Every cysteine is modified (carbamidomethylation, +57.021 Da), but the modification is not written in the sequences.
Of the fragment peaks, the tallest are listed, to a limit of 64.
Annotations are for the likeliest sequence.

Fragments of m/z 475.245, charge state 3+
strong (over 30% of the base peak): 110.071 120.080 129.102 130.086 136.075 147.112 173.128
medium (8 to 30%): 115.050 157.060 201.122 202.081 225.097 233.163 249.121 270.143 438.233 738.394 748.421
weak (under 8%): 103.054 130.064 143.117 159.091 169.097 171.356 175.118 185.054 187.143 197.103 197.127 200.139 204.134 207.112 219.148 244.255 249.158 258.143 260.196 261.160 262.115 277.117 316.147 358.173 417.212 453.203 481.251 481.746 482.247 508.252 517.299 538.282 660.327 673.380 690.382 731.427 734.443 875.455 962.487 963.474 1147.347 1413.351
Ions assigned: y1 147.112, y2 260.196, y4 538.282, y6 738.394, y7 875.455, y7^2+ 438.233, y8 962.487, y8^2+ 481.746, b2 202.081, y1-H2O 129.102, y1-NH3 130.086, y11-NH3^2+ 660.327, b2-NH3 185.054, internal-SL-CO 173.128, internal-SH-CO 197.103, internal-SL 201.122, internal-SH 225.097, internal-LF-CO 233.163, internal-LF 261.160, internal-SLD 316.147, internal-HSLD 453.203, H immonium 110.071, F immonium 120.080, Y immonium 136.075, y8^2+ iso1 482.247
Call: SNLFSHSLDYIK
Estimated probability: 99%
Alternative assignments: -
PTMs: none; Elemental formula: C65H98N16O20; Monoisotopic mass: 1422.7143 Da; Matched intensity: 70%; Backbone bonds with an ion: 7 of 11; Protein match: Uncharacterized protein (MEDL_31578, A0A8S3S9F3); Protein positions: 264-275; Neutral mass: 1422.713 Da; Stretches of unproven order: S1-N2, L3-F4, S7-L8, D9-Y10

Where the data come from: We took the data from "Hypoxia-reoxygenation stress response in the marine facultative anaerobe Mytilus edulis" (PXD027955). The sample was taken from Mytilus edulis. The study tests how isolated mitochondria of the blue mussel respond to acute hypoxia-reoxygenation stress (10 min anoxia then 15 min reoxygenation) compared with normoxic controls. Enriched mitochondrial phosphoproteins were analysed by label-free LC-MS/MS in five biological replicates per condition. Sample details: material: digestive gland mitochondria; extract: phosphoprotein enrichment; treatment: normoxic control. Proteins were cut into peptides with trypsin. For these measurements the instrument was Q Exactive.